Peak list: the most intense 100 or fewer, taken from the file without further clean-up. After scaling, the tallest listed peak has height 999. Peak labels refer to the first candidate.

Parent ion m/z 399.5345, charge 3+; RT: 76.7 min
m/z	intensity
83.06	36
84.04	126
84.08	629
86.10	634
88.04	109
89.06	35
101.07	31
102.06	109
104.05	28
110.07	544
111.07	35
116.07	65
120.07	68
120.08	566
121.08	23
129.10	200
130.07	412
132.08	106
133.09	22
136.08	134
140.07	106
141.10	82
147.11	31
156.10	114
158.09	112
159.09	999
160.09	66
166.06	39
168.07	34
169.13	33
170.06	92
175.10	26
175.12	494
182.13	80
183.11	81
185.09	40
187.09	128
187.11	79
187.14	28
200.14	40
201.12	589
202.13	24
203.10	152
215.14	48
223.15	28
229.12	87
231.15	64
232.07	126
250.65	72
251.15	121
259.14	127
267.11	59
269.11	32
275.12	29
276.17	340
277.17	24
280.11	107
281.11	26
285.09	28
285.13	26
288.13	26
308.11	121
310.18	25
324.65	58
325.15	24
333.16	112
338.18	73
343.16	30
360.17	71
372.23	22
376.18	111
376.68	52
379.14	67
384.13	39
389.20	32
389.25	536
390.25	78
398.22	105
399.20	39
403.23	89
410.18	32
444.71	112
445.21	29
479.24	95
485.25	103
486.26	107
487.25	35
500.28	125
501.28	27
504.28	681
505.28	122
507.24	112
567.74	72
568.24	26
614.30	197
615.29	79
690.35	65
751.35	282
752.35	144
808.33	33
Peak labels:
- 175.12: y1
- 276.17: y2
- 389.25: y3
- 504.28: y4
- 690.35: y5
- 200.14: b2
- 360.17: b3
- 507.24: b4
- 158.09: y1-NH3
- 259.14: y2-NH3
- 487.25: y4-NH3
- 182.13: b2-H2O
- 183.11: b2-NH3
- 479.24: a4
- 187.14: internal-LT-CO
- 201.12: internal-DL-CO
- 215.14: internal-LT
- 229.12: internal-DL
- 232.07: internal-AC[+57.0215]
- 280.11: internal-C[+57.0215]F-CO
- 308.11: internal-C[+57.0215]F
- 379.14: internal-AC[+57.0215]F
- 84.08: immonium K-NH3
- 86.10: immonium L/I
- 88.04: immonium D
- 120.08: immonium F
- 159.09: immonium W
- 121.08: immonium F+i
- 160.09: immonium W+i
- 202.13: internal-DL-CO+i
- 277.17: y2+i
- 281.11: internal-C[+57.0215]F-CO+i
- 390.25: y3+i
- 505.28: y4+i
Proposed peptides:
1. KAC[+57.0215]FWDLTR | very high
Elemental formula: C54H81N15O14S
Calculated monoisotopic mass: 1195.5808 Da
Mass error: +0.7 ppm
Explained intensity: 57%
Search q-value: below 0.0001
Measured neutral mass: 1195.582 Da
Residues whose order the peaks leave open: K1-A2

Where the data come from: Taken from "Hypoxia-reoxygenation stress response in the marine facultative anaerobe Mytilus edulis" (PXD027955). Material from Mytilus edulis was analysed. Recorded for this sample: material: digestive gland mitochondria; extract: phosphoprotein enrichment; treatment: normoxic control. Digestion enzyme: trypsin. What were the spectra measured on? Q Exactive.